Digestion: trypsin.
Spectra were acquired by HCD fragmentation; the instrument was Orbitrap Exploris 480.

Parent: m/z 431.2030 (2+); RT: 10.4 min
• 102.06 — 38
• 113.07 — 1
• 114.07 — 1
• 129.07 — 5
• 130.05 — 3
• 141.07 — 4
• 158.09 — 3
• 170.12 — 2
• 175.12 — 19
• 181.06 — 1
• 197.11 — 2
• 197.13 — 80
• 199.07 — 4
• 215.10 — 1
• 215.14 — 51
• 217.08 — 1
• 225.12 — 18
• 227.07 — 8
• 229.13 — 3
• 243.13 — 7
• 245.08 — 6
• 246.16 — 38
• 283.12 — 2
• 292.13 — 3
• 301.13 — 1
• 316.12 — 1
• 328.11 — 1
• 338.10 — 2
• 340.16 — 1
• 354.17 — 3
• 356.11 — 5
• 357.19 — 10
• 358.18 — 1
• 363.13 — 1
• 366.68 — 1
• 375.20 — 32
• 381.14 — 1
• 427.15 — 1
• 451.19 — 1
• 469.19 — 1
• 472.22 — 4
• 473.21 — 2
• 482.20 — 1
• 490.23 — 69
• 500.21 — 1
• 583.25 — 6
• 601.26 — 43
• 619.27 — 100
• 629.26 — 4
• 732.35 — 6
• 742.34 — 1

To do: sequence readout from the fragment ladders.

The precursor ion (m/z 431.2030, charge 2+) has a neutral mass of 860.391 Da.

Series: y; read from: C-terminus; start: water plus a proton (19.018):
y1 175.12: +156.10 = R
y2 246.16: +71.04 = A
y3 375.20: +129.04 = E
y4 490.23: +115.03 = D
y5 619.27: +129.04 = E
y6 732.35: +113.08 = L/I
From the final y ion to the full peptide (MH+): 129.05 = E

We match the spectrum to ELEDEAR, calculated mass 860.388 Da. The mass differences alone cannot distinguish L from I.

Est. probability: 99%
Fragment assignments: 102.06 is a1; 158.09 is y1-NH3; 175.12 is y1; 215.14 is a2; 217.08 is internal ED-CO; 225.12 is b2-H2O; 227.07 is internal ED-H2O; 229.13 is y2-NH3; 243.13 is b2; 245.08 is internal ED; 246.16 is y2; 316.12 is internal DEA; 354.17 is b3-H2O; 357.19 is y3-H2O; 366.68 is y6^2+; 375.20 is y3; 469.19 is b4-H2O; 472.22 is y4-H2O; 473.21 is y4-NH3; 490.23 is y4; 601.26 is y5-H2O; 619.27 is y5; 732.35 is y6